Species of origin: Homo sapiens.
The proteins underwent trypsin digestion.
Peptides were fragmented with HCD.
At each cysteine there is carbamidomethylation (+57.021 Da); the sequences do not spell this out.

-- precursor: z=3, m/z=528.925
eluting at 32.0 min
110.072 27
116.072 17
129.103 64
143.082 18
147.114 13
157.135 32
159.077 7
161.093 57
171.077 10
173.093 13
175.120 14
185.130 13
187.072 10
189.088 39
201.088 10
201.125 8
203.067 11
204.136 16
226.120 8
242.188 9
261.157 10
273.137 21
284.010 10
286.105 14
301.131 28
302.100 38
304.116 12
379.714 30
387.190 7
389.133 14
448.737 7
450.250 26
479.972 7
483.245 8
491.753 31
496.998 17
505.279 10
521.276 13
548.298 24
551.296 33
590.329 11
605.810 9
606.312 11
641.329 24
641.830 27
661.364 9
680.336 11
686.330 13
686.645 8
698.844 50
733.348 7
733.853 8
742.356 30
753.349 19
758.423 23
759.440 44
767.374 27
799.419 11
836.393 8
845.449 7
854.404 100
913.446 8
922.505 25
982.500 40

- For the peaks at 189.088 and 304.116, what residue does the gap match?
  Here the gap is 115.028, a match for aspartate (D) with its residue mass of 115.027.

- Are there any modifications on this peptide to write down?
  No reportable modification.

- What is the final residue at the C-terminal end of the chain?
  R, that is, arginine.

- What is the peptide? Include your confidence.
  * TSDADIKSSETGAFR 99%

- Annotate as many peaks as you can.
  175.120 y1 | 450.250 y4 | 551.296 y5 | 680.336 y6 | 767.374 y7 | 854.404 y8 | 982.500 y9 | 491.753 y9^2+ | 548.298 y10^2+ | 605.810 y11^2+ | 641.329 y12^2+ | 698.844 y13^2+ | 742.356 y14^2+ | 189.088 b2 | 304.116 b3 | 836.393 y8-H2O | 483.245 y9-NH3^2+ | 733.348 y14-H2O^2+ | 733.853 y14-NH3^2+ | 171.077 b2-H2O | 286.105 b3-H2O | 161.093 a2 | 159.077 internal-TG | 187.072 internal-DA | 203.067 internal-SD | 242.188 internal-IK | 302.100 internal-DAD | 389.133 internal-SDAD | 606.312 y11^2+ M+1 | 641.830 y12^2+ M+1

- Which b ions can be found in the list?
  b2 and b3.